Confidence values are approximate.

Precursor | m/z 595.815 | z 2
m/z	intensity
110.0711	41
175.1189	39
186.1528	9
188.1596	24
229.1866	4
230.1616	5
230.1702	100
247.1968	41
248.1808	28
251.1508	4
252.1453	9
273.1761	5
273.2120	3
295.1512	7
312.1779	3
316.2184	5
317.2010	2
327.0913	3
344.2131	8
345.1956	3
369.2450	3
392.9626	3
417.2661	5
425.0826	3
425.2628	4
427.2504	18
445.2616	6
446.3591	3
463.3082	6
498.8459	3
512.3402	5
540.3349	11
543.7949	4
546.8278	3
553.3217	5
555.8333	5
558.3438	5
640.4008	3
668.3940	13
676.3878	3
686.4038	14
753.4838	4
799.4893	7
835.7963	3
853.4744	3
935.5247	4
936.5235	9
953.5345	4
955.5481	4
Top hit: [TMT6plex]-NT[Phospho]LQLHR
Probability correct: 0.99
Mods: a TMT 6/10/11-plex tag on the N-terminus and phosphorylation on T2; Elemental formula: C45[13C]4H85N15[15N]O16P; Theoretical neutral mass: 1189.6172 Da; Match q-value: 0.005; Organism: Homo sapiens; Observed mass: 1189.615 Da; Stretches of unproven order: T2-L3
Assigned peaks: 110.0711 immonium H, 175.1189 y1, 230.1702 tag ion, 295.1512 y2-NH3, 312.1779 y2, 316.2184 a1, 344.2131 b1, 425.2628 y3, 427.2504 b2-H3PO4, 540.3349 b3-H3PO4, 546.8278 p-H3PO4 2+, 553.3217 y4, 668.3940 b4-H3PO4

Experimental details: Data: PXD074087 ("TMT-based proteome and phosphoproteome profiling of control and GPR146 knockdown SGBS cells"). Sample source (organism): Homo sapiens. The sample: strain: SGBS; material: preadipocyte cells; extract: TiO2-enriched phosphopeptides; multiplexed conditions: control and GPR146 knockdown, 3 replicates each. The digestion used trypsin. Acquisition: HCD on Orbitrap Fusion Lumos.